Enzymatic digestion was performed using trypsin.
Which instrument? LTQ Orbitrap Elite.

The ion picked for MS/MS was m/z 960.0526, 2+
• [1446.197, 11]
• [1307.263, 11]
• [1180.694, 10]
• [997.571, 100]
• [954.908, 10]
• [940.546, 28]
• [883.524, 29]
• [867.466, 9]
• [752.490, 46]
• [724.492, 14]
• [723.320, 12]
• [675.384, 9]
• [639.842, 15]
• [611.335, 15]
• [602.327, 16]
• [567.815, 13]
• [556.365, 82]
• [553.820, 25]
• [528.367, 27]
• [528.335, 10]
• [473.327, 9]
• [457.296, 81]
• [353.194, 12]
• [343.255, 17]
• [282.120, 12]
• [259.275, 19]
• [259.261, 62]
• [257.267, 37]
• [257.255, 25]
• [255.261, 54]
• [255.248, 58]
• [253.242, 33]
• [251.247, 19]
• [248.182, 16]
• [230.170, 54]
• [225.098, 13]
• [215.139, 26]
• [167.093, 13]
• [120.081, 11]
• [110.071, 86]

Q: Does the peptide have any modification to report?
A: Yes, record a TMT 6/10/11-plex tag on the N-terminus.

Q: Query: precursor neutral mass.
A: 1918.091 Da, calculated as (m/z − 1.00728) × 2.

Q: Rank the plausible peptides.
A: (+229.16)-LNVPVMGGHSGVTIIPV
Match confidence: secure, 99%

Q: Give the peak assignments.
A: 997.571 b8 | 110.071 imm H | 556.365 b3 | 457.296 b2 | 230.170 intact tag | 752.490 b5 | 883.524 b6 | 940.546 b7 | 528.367 a3 | 215.139 y2 | 343.255 b1 | 602.327 b10-H2O²⁺ | 639.842 b11²⁺ | 611.335 b10²⁺ | 724.492 a5 | 225.098 internal HS | 567.815 b9²⁺ | 282.120 internal GHS

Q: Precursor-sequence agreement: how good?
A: The computed m/z is 960.0529; the error is therefore -0.3 ppm.

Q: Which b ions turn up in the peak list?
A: b1, b2, b3, b5, b6, b7, b8, b9, b10 and b11.

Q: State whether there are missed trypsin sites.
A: It has none.

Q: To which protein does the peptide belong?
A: Malate dehydrogenase (MGAL_10B042068, A0A8B6C2Y2), residues 196 to 212.